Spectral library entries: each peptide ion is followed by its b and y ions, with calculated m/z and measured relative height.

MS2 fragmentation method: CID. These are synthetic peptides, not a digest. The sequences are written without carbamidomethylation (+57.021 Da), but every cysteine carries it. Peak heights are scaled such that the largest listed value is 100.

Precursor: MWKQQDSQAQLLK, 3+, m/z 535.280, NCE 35
-----
187.144=2 y3++
223.615=1 b3++
260.197=2 y2+
287.644=1 b4++
318.127=11 b2+
350.721=1 y6++
351.673=1 b5++
373.281=2 y3+
394.237=2 y7++
409.187=8 b6++
446.222=1 b3+
451.751=1 y8++
452.703=3 b7++
501.340=3 y4+
515.780=1 y9++
516.732=5 b8++
552.251=1 b9++
572.377=13 y5+
574.281=2 b4+
579.809=3 y10++
616.280=2 b10++
643.857=83 y11++
672.822=2 b11++
700.435=9 y6+
702.339=2 b5+
729.364=8 b12++
736.896=100 y12++
787.467=10 y7+
817.366=2 b6+
902.494=3 y8+
904.398=2 b7+
1030.553=1 y9+
1032.457=1 b8+
1103.494=1 b9+
1158.611=1 y10+
1231.552=1 b10+
1344.636=1 b11+
-----

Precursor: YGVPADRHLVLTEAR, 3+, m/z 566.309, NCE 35
-----
175.119=1 y1+
188.103=1 y3++
221.092=7 b2+
238.627=1 y4++
246.156=6 y2+
295.169=1 y5++
320.160=3 b3+
375.199=1 y3+
380.193=1 b7++
401.245=1 y7++
417.213=1 b4+
448.722=3 b8++
469.775=1 y8++
476.246=4 y4+
488.250=1 b5+
505.264=7 b9++
547.825=5 y9++
554.799=8 b10++
589.330=10 y5+
603.277=2 b6+
605.339=1 y10++
611.341=4 b11++
640.857=2 y11++
688.399=8 y6+
689.383=100 y12++
726.386=11 b13++
738.918=2 y13++
759.378=1 b7+
761.904=1 b14++
767.428=6 y14++
801.483=1 y7+
896.437=1 b8+
938.542=1 y8+
1009.521=1 b9+
1094.643=1 y9+
1108.590=1 b10+
1221.674=1 b11+
-----

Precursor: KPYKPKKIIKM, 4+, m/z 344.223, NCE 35
-----
150.058=1 y1+
173.109=1 b4+++
195.113=1 b3++
196.122=1 y3++
211.477=1 y5+++
226.155=1 b2+
248.159=1 b6+++
252.664=3 y4++
254.175=1 y6+++
259.160=1 b4++
278.153=1 y2+
286.526=2 y7+++
290.857=1 b7+++
307.687=1 b5++
316.712=2 y5++
328.552=7 b8+++
329.225=1 y8+++
366.246=3 b9+++
371.734=2 b6++
380.759=1 y6++
383.579=2 y9+++
389.218=1 b3+
391.237=1 y3+
415.930=100 y10+++
429.286=2 y7++
435.782=2 b7++
492.324=1 b8++
493.333=1 y8++
504.321=1 y4+
517.313=1 b4+
548.866=4 b9++
574.865=2 y9++
614.366=1 b5+
632.416=1 y5+
742.461=1 b6+
-----